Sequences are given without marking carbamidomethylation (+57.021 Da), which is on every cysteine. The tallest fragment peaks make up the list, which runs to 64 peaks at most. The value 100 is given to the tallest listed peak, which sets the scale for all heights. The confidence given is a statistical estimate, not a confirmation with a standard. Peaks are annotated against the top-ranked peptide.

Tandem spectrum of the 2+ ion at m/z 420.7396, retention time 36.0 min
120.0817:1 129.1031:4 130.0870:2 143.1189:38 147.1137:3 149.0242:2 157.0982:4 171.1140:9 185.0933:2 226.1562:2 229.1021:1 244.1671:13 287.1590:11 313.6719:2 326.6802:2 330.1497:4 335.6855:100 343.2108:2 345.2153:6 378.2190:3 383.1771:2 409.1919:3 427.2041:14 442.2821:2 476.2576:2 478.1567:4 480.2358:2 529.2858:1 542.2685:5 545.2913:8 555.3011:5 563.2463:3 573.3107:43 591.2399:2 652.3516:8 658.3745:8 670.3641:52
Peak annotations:
129.10 → y1-H2O
130.09 → y1-NH3
143.12 → a2
147.11 → y1
171.11 → b2
226.16 → y2-H2O
229.10 → int PM
244.17 → y2
287.16 → y5^2
326.68 → y6-H2O^2
330.15 → int PMT
335.69 → y6^2
345.22 → y3
427.20 → int PPMT
476.26 → y4
555.30 → y5-H2O
573.31 → y5
652.35 → y6-H2O
670.36 → y6
Peptide: GLPPMTPK (prob. 99%)
Monoisotopic mass: 839.4575 Da
Organism: Homo sapiens
Observed mass: 839.465 Da
Order taken from the database: G1-L2

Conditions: The analysed material came from Homo sapiens. Fragmentation | HCD.